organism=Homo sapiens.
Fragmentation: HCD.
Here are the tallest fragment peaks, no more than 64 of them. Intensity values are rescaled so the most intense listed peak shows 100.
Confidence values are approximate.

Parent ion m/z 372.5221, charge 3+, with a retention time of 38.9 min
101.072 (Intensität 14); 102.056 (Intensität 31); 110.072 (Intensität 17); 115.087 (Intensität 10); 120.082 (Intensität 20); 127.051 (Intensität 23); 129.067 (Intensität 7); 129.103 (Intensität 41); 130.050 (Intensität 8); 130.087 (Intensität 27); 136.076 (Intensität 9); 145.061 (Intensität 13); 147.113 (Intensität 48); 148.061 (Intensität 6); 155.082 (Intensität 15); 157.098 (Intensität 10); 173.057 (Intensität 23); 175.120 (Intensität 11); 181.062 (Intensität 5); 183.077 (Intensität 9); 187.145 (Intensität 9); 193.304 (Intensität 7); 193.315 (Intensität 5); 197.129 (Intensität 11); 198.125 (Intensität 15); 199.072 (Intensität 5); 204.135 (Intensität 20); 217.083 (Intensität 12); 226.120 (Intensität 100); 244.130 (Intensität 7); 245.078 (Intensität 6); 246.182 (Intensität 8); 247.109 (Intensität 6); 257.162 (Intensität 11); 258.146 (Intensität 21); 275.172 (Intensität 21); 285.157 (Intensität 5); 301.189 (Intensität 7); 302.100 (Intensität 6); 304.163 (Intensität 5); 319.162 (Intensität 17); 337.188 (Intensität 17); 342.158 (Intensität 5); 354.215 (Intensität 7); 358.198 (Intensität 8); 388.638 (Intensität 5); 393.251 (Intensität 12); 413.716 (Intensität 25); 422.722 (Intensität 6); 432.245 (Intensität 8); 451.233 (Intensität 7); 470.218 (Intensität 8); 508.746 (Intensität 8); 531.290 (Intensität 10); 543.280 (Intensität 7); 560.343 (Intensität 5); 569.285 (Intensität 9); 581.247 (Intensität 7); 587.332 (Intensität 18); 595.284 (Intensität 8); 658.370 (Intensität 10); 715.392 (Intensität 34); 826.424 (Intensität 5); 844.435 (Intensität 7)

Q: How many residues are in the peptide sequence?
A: 11 residues in total.

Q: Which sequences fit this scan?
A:
1) VGDEGAGHFVK, high, 99%

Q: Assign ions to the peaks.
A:
102.06: imm E
110.07: imm H
120.08: imm F
129.10: a2
130.09: y1-NH3
147.11: y1
157.10: b2
197.13: y3²⁺
244.13: a3
246.18: y2
302.10: GDE internal
342.16: GHF internal
358.20: y7²⁺
393.25: y3
413.72: y8-H2O²⁺
422.72: y8²⁺
508.75: y10²⁺
587.33: y5
658.37: y6
715.39: y7
826.42: y8-H2O
844.44: y8

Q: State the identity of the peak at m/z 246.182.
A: The ion observed at m/z 246.182 is y2. It represents the last 2 residues (VK), charge 1+.

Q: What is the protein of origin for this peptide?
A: 6-phosphogluconate dehydrogenase, decarboxylating (PGD, P52209), residues 174 to 184.